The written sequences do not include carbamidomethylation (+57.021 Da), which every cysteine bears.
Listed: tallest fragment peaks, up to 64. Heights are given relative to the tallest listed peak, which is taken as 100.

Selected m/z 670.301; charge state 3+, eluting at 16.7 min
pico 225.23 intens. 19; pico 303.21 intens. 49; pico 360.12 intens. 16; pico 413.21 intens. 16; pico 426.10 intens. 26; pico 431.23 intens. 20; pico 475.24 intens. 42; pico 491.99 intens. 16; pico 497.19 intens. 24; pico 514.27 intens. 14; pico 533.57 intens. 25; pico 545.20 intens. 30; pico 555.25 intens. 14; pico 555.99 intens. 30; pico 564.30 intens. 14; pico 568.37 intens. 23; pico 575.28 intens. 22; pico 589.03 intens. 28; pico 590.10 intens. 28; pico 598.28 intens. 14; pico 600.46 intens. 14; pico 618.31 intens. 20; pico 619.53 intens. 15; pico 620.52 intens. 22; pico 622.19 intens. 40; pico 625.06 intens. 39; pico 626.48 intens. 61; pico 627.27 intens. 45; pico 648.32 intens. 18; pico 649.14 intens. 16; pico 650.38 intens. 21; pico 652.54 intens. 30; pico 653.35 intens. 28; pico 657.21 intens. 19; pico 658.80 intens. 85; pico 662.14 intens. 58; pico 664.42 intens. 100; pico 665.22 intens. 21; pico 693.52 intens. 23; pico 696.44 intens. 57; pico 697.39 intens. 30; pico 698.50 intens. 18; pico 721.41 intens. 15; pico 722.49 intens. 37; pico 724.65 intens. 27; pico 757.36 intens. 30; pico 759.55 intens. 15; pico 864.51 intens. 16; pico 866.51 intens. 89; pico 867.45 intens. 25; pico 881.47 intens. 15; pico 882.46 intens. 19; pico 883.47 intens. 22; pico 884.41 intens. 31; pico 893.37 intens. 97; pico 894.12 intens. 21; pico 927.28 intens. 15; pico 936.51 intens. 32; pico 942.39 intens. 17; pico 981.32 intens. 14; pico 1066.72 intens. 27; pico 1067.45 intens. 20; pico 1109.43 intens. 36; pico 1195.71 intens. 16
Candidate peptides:
  HSGSGHGHGEGQGQAGHQQR: 99%
Mods: none
Elemental formula: C78H117N35O29
Monoisotopic mass: 2007.8756 Da
Explained intensity: 40%
Bond coverage: 11 of 19
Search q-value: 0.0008
Protein's organism: Mus musculus
Observed mass: 2007.881 Da
Ions assigned:
* 225.23 = b(2)
* 303.21 = y(2)
* 413.21 = y(3)-H2O or y(7) 2+
* 426.10 = b(5)
* 431.23 = y(3)
* 491.99 = b(11)-H2O 2+
* 545.20 = b(6)-H2O
* 555.99 = b(12)-H2O 2+
* 568.37 = y(4)
* 598.28 = y(11) 2+
* 625.06 = y(5) or y(19) 3+
* 648.32 = b(14)-H2O 2+
* 657.21 = b(14) 2+
* 664.42 = prec-H2O 3+
* 696.44 = y(6)
* 697.39 = y(6) M+1
* 721.41 = b(16) 2+
* 757.36 = b(8)
* 864.51 = y(17) 2+ or y(8)-NH3
* 881.47 = y(8)
* 893.37 = y(18) 2+
* 936.51 = y(19) 2+
* 1066.72 = y(10)
* 1195.71 = y(11)

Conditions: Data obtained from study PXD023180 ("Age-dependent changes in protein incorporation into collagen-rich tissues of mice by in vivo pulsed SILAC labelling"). Species: Mus musculus. Digestion was done with trypsin. Spectra were acquired by CID fragmentation. The fragment scans are low resolution (about ±0.5 m/z).